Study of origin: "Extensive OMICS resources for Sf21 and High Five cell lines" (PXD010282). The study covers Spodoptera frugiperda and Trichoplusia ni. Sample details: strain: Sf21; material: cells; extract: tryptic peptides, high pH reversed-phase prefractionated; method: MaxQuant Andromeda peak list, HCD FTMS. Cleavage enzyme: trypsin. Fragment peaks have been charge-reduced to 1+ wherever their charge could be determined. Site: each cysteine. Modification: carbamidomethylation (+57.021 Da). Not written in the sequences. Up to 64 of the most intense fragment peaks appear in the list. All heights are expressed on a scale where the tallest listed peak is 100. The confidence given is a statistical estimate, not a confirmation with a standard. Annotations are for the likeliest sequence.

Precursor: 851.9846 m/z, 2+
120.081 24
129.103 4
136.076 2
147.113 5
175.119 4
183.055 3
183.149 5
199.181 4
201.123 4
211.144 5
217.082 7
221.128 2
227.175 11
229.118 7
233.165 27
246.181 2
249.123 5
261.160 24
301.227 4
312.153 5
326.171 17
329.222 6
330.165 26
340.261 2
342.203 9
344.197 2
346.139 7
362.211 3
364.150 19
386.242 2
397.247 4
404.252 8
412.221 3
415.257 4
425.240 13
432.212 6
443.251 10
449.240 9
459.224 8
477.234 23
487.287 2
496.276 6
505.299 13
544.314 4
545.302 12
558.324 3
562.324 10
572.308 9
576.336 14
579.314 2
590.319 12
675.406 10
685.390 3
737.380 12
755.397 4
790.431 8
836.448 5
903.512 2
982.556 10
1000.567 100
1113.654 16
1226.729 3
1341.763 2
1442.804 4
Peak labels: imm F 120.081, y1-H2O 129.103, y1 147.113, internal LP-CO 183.149, internal LL-CO 199.181, internal TV 201.123, internal LP 211.144, internal TD 217.082, internal FT-CO 221.128, internal LL 227.175, internal DL 229.118, a2 233.165, y2 246.181, internal FT 249.123, b2 261.160, internal TDL-H2O 312.153, internal PLD 326.171, y3-H2O 329.222, internal TDL 330.165, internal DLL 342.203, b3-H2O 344.197, internal FTD-H2O 346.139, b3 362.211, internal FTD 364.150, y4-H2O 386.242, y4 404.252, internal PLDV 425.240, y9-H2O++ 443.251, a4 449.240, b4-H2O 459.224, b4 477.234, y5-H2O 487.287, internal PLDVA 496.276, y5 505.299, y6-H2O 558.324, a5 562.324, b5-H2O 572.308, y6 576.336, b5 590.319, y7 675.406, b6-H2O 685.390, y8 790.431, y9 903.512, y10-H2O 982.556, y10 1000.567, y11 1113.654, y12 1226.729, y13 1341.763, y14 1442.804
ID: IFTDLLPLDVATGTVK
Conf.: near certain
Also possible: nothing close
Modified residues: none
Calculated monoisotopic mass: 1701.9553 Da
Precursor mass error: -0.4 ppm
Cleavages seen: 13 of 15
Specificity: one end was not made by the enzyme
Order not fixed by the main ion series: I1-F2, G13-T14